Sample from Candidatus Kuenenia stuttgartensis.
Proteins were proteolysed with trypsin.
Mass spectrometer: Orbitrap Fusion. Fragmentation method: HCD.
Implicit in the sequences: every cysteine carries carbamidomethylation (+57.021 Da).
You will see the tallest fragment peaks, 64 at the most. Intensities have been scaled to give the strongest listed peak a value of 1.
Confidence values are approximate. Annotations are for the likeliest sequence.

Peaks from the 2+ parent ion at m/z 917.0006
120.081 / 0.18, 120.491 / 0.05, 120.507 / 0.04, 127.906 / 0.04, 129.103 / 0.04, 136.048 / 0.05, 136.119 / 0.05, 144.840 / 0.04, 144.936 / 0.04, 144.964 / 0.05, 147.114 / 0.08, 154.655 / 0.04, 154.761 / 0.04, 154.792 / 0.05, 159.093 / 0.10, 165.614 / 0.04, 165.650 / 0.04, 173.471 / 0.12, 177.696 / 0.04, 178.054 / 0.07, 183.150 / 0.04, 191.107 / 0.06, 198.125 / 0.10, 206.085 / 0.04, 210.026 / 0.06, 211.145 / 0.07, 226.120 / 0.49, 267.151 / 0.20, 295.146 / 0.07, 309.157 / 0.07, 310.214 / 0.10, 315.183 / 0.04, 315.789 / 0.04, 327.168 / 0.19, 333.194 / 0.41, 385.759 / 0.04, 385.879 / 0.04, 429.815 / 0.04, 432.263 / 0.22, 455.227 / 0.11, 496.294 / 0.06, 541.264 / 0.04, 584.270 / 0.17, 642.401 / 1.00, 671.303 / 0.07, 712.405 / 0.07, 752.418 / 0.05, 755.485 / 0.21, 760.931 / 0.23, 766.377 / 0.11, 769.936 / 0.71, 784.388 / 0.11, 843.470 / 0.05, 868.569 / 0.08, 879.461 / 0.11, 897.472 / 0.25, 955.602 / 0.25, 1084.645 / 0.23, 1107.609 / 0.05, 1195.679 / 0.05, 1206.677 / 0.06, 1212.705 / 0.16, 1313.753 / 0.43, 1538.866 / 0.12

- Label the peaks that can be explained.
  {"immonium F": 120.081, "y1-H2O": 129.103, "y1": 147.114, "immonium W": 159.093, "int IP-CO": 183.150, "int PQ-CO": 198.125, "int IP": 211.145, "int PQ": 226.120, "a2": 267.151, "b2": 295.146, "int PQT-H2O": 309.157, "int PIV": 310.214, "y2-H2O": 315.183, "int PQT": 327.168, "y2": 333.194, "y3": 432.263, "int PQTQ": 455.227, "int PIVW": 496.294, "int PQTQE": 584.270, "y5": 642.401, "int PQTQES": 671.303, "y12-H2O++": 712.405, "y6": 755.485, "y13-H2O++": 760.931, "y13++": 769.936, "y14++": 843.470, "y7": 868.569, "y8": 955.602, "y9": 1084.645, "y10-NH3": 1195.679, "y10": 1212.705, "y11": 1313.753, "y13": 1538.866}

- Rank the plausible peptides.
  #1 FFPQTQESIIPIVWK, high

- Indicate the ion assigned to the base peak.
  The identity of the m/z 642.401 peak is y5: the last 5 residues (PIVWK), charge 1+.